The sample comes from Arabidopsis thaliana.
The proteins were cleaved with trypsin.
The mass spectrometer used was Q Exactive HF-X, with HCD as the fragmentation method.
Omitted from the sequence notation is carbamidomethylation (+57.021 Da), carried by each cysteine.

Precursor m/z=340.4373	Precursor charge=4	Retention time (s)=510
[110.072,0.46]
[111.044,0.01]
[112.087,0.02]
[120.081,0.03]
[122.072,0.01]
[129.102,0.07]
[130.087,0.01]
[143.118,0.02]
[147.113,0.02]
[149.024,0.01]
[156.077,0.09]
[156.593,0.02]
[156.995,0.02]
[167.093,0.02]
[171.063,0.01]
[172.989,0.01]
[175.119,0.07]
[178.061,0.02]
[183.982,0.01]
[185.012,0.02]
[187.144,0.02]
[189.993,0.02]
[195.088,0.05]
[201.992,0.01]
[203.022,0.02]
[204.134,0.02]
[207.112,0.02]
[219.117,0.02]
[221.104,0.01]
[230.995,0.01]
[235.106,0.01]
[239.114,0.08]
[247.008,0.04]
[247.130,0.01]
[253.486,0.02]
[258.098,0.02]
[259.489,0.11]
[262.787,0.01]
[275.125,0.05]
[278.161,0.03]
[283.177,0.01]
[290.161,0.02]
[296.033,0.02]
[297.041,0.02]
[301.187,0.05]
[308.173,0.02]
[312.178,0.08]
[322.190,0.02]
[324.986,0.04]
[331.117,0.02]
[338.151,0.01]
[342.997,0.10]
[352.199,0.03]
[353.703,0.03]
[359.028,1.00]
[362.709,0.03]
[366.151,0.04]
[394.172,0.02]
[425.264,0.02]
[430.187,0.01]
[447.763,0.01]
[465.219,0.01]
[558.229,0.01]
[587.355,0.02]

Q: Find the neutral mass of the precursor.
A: Neutral mass: 1357.720 Da; formula: (m/z − 1.00728) × 4.

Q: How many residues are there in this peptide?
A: Length: 15 residues.

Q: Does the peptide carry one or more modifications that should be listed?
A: No modification to report.

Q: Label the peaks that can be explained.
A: 147.113 (y1 +K); 204.134 (y2 +G); 301.187 (y3 +P); 587.355 (y6 +TGK); 362.709 (y7++ +H); 447.763 (y9++ +AV); 195.088 (b2 +GH); 366.151 (b5 +GGG); 465.219 (b6 +V); 129.102 (y1-H2O); 130.087 (y1-NH3); 283.177 (y3-H2O); 353.703 (y7-H2O++); 167.093 (a2); 308.173 (int. AVH); 110.072 (imm(H))

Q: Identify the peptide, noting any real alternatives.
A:
- GHGGGVAVHTGKPGK (confident)

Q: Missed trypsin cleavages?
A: None were missed.

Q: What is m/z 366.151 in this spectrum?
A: The peak at m/z 366.151 is assigned to b5, which represents the first 5 residues (GHGGG), charge 1+.